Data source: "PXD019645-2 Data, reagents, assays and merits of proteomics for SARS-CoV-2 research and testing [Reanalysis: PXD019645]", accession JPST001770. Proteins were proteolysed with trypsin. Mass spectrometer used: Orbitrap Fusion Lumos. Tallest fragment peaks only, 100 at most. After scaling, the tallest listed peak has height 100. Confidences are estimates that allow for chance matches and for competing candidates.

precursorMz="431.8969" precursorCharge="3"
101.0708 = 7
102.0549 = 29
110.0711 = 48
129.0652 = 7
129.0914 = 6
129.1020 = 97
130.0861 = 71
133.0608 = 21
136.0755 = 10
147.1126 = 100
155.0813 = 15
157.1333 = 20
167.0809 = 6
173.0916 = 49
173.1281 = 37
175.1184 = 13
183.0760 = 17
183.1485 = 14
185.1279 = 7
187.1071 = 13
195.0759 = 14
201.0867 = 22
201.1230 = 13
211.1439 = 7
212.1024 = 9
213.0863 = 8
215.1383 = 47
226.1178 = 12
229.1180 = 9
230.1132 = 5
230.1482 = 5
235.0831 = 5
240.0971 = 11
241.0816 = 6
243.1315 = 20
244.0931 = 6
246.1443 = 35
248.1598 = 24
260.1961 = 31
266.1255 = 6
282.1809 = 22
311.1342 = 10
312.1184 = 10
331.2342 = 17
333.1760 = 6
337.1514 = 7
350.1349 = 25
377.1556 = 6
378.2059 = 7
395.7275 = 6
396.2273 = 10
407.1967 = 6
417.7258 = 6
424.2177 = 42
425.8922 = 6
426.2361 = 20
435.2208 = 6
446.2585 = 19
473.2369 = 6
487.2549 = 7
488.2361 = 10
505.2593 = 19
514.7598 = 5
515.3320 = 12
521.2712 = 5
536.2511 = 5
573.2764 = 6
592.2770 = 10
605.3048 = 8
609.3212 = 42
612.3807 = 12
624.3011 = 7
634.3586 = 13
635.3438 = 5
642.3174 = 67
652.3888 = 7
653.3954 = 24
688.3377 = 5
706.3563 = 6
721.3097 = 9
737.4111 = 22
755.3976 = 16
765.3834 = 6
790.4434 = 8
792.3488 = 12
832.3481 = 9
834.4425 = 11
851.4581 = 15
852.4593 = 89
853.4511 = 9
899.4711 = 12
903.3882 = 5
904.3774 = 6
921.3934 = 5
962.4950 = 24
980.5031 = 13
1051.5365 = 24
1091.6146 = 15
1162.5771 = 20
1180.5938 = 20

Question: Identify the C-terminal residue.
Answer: K = lysine.

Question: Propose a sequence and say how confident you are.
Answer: IEAENKYDAIK, 90%

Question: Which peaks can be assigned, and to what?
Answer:
102.0549  imm. E
129.1020  y1-H2O
130.0861  y1-NH3
136.0755  imm. Y
147.1126  y1
215.1383  a2
243.1315  b2
260.1961  y2
331.2342  y3
350.1349  internal-YDA
417.7258  y7-NH3++
425.8922  prec-H2O+++
426.2361  y7++
446.2585  y4
609.3212  y5
737.4111  y6
834.4425  y7-NH3
851.4581  y7
962.4950  y8-H2O
980.5031  y8
1051.5365  y9
1162.5771  y10-H2O
1180.5938  y10

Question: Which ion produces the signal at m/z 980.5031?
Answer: m/z: 980.5031 | Ion: y8 | Description: the last 8 residues (ENKYDAIK), charge 1+

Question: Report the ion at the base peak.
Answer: The peak at m/z 147.1126 belongs to y1, i.e. the last residue (K), charge 1+.

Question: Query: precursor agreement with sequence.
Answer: The m/z should be 431.8944 in theory, so the error is +5.9 ppm.

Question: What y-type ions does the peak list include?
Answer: y1, y2, y3, y4, y5, y6, y7, y8, y9 and y10.